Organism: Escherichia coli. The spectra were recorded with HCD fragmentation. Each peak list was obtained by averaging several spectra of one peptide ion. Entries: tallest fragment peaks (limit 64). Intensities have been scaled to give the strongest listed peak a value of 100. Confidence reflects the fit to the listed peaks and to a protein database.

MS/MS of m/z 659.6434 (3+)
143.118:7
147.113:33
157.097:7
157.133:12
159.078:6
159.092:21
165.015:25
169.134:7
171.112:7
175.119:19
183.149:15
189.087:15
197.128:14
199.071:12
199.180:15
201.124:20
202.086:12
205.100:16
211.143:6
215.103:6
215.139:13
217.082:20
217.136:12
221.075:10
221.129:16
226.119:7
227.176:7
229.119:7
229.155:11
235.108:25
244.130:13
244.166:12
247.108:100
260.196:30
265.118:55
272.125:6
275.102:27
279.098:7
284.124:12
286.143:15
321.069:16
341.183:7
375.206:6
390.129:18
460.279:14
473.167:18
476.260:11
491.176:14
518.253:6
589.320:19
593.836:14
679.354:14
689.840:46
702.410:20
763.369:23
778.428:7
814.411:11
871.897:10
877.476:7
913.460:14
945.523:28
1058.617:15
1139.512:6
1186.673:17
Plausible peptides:
1) EYDTFC[Dioxidation]GAIDKIEAELK [50%]
2) EYDTFC[Dioxidation]GAIDKLEAELK [50%]
Annotation, assuming the first:
ion	m/z
y1	147.113
y2	260.196
y4	460.279
y5	589.320
y6	702.410
y8	945.523
y9	1058.617
y11	1186.673
y11++	593.836
b2-H2O	275.102
b3-H2O	390.129
b4-H2O	491.176
a2	265.118